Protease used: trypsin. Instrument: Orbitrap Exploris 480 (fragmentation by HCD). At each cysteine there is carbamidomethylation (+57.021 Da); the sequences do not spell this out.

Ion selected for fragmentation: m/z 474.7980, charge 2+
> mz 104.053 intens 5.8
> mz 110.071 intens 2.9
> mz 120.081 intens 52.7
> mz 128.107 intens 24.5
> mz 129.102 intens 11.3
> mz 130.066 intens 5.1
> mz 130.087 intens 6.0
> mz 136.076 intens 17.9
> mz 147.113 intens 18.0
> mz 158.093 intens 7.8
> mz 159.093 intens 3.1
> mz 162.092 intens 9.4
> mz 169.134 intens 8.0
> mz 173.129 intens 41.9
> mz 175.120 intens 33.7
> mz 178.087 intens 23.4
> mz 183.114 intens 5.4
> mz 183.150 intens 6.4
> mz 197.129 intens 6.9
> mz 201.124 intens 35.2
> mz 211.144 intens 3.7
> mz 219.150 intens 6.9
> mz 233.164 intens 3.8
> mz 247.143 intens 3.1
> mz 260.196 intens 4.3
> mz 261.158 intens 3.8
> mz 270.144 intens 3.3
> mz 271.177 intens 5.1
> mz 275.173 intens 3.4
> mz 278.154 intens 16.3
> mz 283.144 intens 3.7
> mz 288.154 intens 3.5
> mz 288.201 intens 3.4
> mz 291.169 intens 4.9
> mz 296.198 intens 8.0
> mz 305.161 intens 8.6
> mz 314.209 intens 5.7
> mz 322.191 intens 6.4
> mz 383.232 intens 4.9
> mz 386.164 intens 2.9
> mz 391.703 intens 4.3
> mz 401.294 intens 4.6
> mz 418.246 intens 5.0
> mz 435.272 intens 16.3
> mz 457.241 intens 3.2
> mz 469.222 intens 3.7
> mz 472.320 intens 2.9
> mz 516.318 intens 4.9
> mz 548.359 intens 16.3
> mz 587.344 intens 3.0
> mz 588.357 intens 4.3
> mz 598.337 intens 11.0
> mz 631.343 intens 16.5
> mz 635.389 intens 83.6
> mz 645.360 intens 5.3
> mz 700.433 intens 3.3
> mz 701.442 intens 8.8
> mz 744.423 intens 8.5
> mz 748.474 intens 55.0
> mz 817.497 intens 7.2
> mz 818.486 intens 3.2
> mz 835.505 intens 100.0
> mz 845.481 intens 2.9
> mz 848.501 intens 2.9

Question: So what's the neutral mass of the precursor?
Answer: 947.581 Da, from (m/z − 1.00728) × 2.

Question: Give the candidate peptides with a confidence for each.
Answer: ISISLLFR (almost certain)

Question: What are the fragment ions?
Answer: y1 175.12, y2 322.19, y3 435.27, y4 548.36, y5 635.39, y6 748.47, y7 835.51, b2 201.12, b3 314.21, y1-NH3 158.09, y2-NH3 305.16, y3-NH3 418.25, y7-H2O 817.50, y7-NH3 818.49, b2-H2O 183.11, b3-H2O 296.20, b4-H2O 383.23, a2 173.13, int(SIS-H2O) 270.14, int(SIS) 288.15, immonium F 120.08

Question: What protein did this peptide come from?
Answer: Letm1 RBD domain-containing protein (A0A8R2AQE0), residues 137 to 144.

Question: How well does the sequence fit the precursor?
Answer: Since the calculated m/z is 474.7975, the error works out to +1.1 ppm.

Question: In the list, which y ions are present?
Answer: y1, y2, y3, y4, y5, y6 and y7.

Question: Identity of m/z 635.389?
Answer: Ion: y5. m/z: 635.389. Corresponds to the last 5 residues (SLLFR), charge 1+.